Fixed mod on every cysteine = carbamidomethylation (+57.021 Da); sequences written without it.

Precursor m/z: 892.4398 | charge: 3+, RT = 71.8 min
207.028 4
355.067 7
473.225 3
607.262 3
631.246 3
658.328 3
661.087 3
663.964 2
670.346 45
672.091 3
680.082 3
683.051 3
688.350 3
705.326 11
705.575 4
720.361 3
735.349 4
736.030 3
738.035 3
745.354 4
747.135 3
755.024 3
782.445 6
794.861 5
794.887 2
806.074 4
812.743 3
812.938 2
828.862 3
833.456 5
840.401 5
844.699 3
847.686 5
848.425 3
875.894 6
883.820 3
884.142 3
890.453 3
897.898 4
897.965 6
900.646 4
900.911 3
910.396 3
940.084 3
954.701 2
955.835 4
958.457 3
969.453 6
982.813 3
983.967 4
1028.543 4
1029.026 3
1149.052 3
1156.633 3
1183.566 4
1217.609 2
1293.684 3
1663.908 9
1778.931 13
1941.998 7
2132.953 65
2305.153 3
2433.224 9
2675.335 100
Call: LEETFNYDGSLLHEIYFESLKK
ID confidence: 0.90
Molecular formula: C124H183N27O39
Calculated monoisotopic mass: 2674.3166 Da
Precursor mass error: -7.1 ppm
Explained intensity: 33%
Precursor neutral mass: 2674.298 Da
Peak identities: b4 at 473.225, y17^2 at 1028.543, y9 at 1156.633, y10 at 1293.684, y14 at 1663.908, y15 at 1778.931, y16 at 1941.998, y20 at 2433.224, precursor at 2675.335

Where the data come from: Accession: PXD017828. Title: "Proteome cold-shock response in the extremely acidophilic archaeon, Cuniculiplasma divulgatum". The sample comes from Cuniculiplasma divulgatum. Recorded for this sample: strain: S5 (JCM 30642T); material: cells; medium: modified DSMZ medium 88. Enzyme: trypsin.